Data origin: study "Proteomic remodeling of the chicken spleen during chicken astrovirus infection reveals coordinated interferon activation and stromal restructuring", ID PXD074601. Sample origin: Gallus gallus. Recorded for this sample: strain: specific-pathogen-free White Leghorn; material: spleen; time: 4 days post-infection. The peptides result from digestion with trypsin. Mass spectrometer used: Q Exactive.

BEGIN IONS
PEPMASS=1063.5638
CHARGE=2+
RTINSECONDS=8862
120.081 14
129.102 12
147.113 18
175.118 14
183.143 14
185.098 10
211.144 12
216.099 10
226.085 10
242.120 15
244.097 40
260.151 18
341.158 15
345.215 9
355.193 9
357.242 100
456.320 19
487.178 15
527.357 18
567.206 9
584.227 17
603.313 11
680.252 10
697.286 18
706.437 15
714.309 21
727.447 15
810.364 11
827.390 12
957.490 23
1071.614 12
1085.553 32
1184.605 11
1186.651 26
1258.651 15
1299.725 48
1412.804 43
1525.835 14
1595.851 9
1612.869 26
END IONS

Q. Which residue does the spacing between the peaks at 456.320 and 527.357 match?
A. The gap equals 71.037 and corresponds to alanine (A), which has a residue mass of 71.037.

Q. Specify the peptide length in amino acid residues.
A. A total of 19 residues.

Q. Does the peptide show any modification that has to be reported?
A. No reportable modification.

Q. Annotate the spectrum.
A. {"y1 +K": 147.113, "y4 +VPL": 456.320, "y5 +A": 527.357, "y10": 1071.614, "y11 +D": 1186.651, "y12 +L": 1299.725, "y13 +L": 1412.804, "b2 +NE": 244.097, "b4 +NE": 487.178, "b6 +NL": 714.309, "b7 +L": 827.390, "y1-18": 129.102, "b2-18": 226.085, "b6-17": 697.286, "b7-17": 810.364, "a2": 216.099, "internal-PL": 211.144}

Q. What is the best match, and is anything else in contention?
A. NENENLLLDNMVTVAVPLK
Match confidence: 99%
Alternative assignments: none

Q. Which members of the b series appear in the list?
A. b2, b4, b6 and b7.

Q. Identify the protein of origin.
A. Integrin subunit alpha 4 (ITGA4, A0A1D5PKL9), residues 745 to 763.